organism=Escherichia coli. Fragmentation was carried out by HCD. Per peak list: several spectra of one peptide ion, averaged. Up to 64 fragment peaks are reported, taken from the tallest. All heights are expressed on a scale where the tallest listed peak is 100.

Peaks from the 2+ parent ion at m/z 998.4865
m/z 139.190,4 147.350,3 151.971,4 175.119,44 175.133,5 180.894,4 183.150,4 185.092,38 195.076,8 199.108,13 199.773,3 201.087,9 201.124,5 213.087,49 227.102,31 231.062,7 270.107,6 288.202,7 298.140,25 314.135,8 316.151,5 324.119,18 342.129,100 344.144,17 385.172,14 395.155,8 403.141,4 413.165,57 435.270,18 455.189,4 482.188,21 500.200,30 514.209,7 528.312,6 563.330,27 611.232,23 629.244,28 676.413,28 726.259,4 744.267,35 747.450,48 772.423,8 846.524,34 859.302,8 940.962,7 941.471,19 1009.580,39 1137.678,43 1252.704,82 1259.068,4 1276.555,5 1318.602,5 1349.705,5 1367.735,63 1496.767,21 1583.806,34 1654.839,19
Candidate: DPEASEN[+0.9840]DKYVALQFLR (confidence 99%)
Molecular formula: C88H134N22O31
Cleavages seen: 15 of 16
Annotation:
- 175.12: y1
- 185.09: a2
- 195.08: b2-H2O
- 199.11: int. PE-CO
- 201.09: int. EA
- 213.09: b2
- 227.10: int. PE
- 231.06: int. N[+0.9840]D
- 288.20: y2
- 298.14: int. PEA
- 314.14: a3
- 324.12: b3-H2O
- 342.13: b3
- 385.17: a4
- 395.16: b4-H2O
- 403.14: int. ASEN[+0.9840]
- 413.17: b4
- 435.27: y3
- 482.19: b5-H2O
- 500.20: b5
- 514.21: int. PEASE
- 563.33: y4
- 611.23: b6-H2O
- 629.24: b6
- 676.41: y5
- 726.26: b7-H2O
- 744.27: b7
- 747.45: y6
- 846.52: y7
- 859.30: b8
- 1009.58: y8
- 1137.68: y9
- 1252.70: y10
- 1367.74: y11
- 1496.77: y12
- 1583.81: y13
- 1654.84: y14